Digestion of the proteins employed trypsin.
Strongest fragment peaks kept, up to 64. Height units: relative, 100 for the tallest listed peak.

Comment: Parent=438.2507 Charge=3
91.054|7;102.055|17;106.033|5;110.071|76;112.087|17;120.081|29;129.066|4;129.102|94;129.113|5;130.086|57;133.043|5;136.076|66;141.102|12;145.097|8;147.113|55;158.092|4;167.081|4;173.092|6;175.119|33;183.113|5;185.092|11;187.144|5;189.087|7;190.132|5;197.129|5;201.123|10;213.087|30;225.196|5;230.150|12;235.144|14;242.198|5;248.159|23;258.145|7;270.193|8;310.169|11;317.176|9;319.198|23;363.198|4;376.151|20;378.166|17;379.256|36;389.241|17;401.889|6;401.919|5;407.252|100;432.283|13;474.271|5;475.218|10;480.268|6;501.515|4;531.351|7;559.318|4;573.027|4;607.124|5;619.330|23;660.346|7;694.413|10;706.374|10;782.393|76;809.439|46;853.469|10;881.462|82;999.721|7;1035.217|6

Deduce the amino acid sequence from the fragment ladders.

Precursor m/z 438.2507 at 3+ works out to 1311.730 Da neutral mass.

y series from the C-terminal end, starting value H2O + H+ (19.018):
y1 147.113: +128.095 = K
y2 248.159: +101.046 = T
y3 319.198: +71.039 = A
y4 432.283: +113.085 = L/I
y5 531.351: +99.068 = V
y6 694.413: +163.062 = Y
y7 809.439: +115.026 = D
Beyond the last y ion, up to the whole peptide (MH+): 503.30 = a gap, not read here

b ladder, starting at 1.007 for a proton, read from the N-terminus:
b2 270.193: +269.186 = tentatively L/I + R, order unknown
b3 407.252: +137.059 = H
b5 619.330: +212.078 = tentatively D + P, order unknown
b6 782.393: +163.063 = Y
b7 881.462: +99.069 = V

Joining the ladders at b 407.252 and y 809.439: 97.05 = P

From these steps alone: <gap 269.186>HPDYVLATK. L stands for leucine or isoleucine, which have the same mass.

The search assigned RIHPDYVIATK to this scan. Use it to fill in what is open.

- RI: calculated 269.185, observed 269.186
Peptide mass: 1311.730 Da (calculated).

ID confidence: confident
Annotation:
110.071: imm H
112.087: imm R-NH3
129.102: y1-H2O
129.113: a1
130.086: y1-NH3
136.076: imm Y
145.097: int. AT-CO
147.113: y1
173.092: int. AT
185.092: int. PD-CO
213.087: int. PD
230.150: y2-H2O
242.198: a2
248.159: y2
270.193: b2
310.169: b5^2
319.198: y3
376.151: int. PDY
378.166: int. DYV
379.256: a3
389.241: b3-H2O
407.252: b3
432.283: y4
475.218: int. PDYV
531.351: y5
619.330: b5
694.413: y6
782.393: b6
809.439: y7
853.469: a7
881.462: b7